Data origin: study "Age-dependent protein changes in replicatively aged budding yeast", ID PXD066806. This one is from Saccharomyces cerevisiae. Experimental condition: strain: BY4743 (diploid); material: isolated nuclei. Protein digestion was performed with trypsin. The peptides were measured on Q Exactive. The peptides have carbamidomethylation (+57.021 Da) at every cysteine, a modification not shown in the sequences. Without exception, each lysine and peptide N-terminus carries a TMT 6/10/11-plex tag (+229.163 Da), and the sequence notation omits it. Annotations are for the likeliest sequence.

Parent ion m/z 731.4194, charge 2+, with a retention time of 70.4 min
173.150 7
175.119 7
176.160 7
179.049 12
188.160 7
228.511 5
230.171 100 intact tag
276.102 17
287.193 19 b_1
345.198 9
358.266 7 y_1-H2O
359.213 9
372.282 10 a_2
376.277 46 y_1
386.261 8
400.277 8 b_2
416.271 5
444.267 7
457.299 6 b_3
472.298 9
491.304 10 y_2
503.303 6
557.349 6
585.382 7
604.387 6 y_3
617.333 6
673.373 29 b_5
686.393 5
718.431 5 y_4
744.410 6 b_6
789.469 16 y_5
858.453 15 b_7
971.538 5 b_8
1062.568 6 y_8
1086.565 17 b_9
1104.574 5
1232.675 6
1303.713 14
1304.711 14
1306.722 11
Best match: GLGTDANIDK
ID confidence: 99%
Mods: only the fixed ones; Molecular formula: C57[13C]8H110N14[15N]2O21; Calculated monoisotopic mass: 1460.8241 Da; Precursor error: +0.1 ppm; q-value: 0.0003; Precursor neutral mass: 1460.824 Da